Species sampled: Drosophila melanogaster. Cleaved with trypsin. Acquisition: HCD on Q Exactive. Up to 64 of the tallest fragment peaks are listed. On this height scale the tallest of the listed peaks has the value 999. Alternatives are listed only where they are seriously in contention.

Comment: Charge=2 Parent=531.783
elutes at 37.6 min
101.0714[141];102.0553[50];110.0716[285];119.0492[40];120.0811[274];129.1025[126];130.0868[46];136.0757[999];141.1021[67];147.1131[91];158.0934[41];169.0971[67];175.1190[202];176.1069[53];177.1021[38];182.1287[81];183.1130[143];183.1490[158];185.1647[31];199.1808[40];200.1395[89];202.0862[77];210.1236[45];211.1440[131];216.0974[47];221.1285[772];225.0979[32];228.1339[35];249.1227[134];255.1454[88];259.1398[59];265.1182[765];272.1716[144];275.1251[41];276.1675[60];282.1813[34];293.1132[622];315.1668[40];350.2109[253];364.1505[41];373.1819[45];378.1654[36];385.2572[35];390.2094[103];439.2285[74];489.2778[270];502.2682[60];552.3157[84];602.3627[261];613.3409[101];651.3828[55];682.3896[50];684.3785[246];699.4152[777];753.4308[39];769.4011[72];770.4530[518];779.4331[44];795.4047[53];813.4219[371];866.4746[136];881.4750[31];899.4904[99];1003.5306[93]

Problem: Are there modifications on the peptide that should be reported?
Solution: None to report.

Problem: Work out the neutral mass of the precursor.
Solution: By the relation M = (m/z − 1.00728) × 2, M is 1061.551 Da.

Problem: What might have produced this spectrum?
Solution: YEAPLVNTR (0.99)

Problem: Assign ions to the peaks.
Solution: imm. E = 102.0553; imm. Y = 136.0757; internal AP-CO = 141.1021; y1-NH3 = 158.0934; internal AP = 169.0971; y1 = 175.1190; internal PL-CO = 183.1490; internal PL = 211.1440; internal NT = 216.0974; y2-NH3 = 259.1398; a2 = 265.1182; y2 = 276.1675; internal APL = 282.1813; b2 = 293.1132; internal VNT = 315.1668; y6++ = 350.2109; b3 = 364.1505; y3-NH3 = 373.1819; y3 = 390.2094; y4 = 489.2778; y5 = 602.3627; y6-NH3 = 682.3896; y6 = 699.4152; y7-NH3 = 753.4308; y7 = 770.4530; y8 = 899.4904